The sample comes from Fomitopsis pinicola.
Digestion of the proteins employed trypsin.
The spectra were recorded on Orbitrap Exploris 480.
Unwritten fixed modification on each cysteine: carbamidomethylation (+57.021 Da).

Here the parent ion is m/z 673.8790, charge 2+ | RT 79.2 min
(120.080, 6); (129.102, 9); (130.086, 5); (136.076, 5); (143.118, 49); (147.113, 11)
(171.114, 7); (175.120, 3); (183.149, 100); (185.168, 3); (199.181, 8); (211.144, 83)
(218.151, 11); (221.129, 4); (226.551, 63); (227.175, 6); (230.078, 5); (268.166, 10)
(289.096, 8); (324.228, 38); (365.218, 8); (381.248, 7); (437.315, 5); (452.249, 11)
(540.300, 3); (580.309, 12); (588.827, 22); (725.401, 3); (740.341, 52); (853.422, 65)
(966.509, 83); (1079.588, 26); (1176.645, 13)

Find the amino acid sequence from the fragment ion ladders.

The 2+ precursor at m/z 673.8790 corresponds to a neutral mass of 1345.743 Da.

Take water plus a proton (19.018) as the start and read the y series from the C-terminus:
y1 147.113: +128.095 = K
y2 218.151: +71.038 = A
y3 365.218: +147.067 = F
y4 452.249: +87.031 = S
y5 580.309: +128.060 = Q
y6 740.341: +160.032 = C(+57.02)
y7 853.422: +113.081 = L/I
y8 966.509: +113.087 = L/I
y9 1079.588: +113.079 = L/I
y10 1176.645: +97.057 = P
From the end of the y ladder to the whole peptide (MH+): 170.11 = a gap consistent with A + V, or G + L/I

The b ladder begins at 1.007 (a proton) and is read from the N-terminus:
b2 171.114: +170.107 = a gap consistent with A + V, or G + L/I
b3 268.166: +97.052 = P
b4 381.248: +113.082 = L/I

Putting the steps together: <gap 170.107>PLLLCQSFAK. This is not a full sequence. Any L could be I.

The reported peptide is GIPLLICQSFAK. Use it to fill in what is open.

GI accounts for the 170.107 gap (calc. 170.106).
Total: 1345.743 Da calculated, 1345.743 Da from the precursor.

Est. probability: 0.99
Marked peaks:
imm F: 120.080
y1-H2O+: 129.102
y1-NH3+: 130.086
a2+: 143.118
y1+: 147.113
b2+: 171.114
int IP-CO: 183.149
int LL-CO: 199.181
int IP: 211.144
y2+: 218.151
int LL: 227.175
b3+: 268.166
int CQ: 289.096
int IPL: 324.228
y3+: 365.218
b4+: 381.248
int IPLL: 437.315
y4+: 452.249
y9++: 540.300
y5+: 580.309
y10++: 588.827
int PLLICQ: 725.401
y6+: 740.341
y7+: 853.422
y8+: 966.509
y9+: 1079.588
y10+: 1176.645